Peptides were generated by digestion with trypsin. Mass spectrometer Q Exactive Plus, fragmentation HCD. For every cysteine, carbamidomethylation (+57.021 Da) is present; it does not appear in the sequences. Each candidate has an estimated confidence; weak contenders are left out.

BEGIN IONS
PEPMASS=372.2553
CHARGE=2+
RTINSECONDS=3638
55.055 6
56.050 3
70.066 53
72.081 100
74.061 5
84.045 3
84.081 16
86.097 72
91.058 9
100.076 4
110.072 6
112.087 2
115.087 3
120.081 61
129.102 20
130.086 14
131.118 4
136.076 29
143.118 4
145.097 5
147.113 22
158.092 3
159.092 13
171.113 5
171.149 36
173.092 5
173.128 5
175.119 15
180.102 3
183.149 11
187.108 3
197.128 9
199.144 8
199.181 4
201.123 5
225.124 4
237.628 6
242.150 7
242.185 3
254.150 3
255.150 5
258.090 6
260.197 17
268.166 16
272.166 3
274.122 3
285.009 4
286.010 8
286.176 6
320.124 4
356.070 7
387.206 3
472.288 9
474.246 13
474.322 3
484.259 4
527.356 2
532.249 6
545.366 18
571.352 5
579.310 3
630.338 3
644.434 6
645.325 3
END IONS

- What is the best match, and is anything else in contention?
  VVATLLK
Probability: 98%

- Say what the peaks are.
  Imm-V at 72.081, Imm-L/I at 86.097, a2 at 171.149, y1 at 147.113, y1-H2O at 129.102, y5 at 545.366, y2 at 260.197, Imm-K-NH3 at 84.081, int. ATL-H2O at 268.166, y1-NH3 at 130.086, b2 at 199.144, int. ATL at 286.176, y6 at 644.434, int. VA at 171.113, int. AT-CO at 145.097, int. AT at 173.092, Imm-T at 74.061, int. VA-CO at 143.118, a3 at 242.185, y5-H2O at 527.356

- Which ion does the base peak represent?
  You are looking at Imm-V at m/z 72.081, which corresponds to the immonium ion of valine.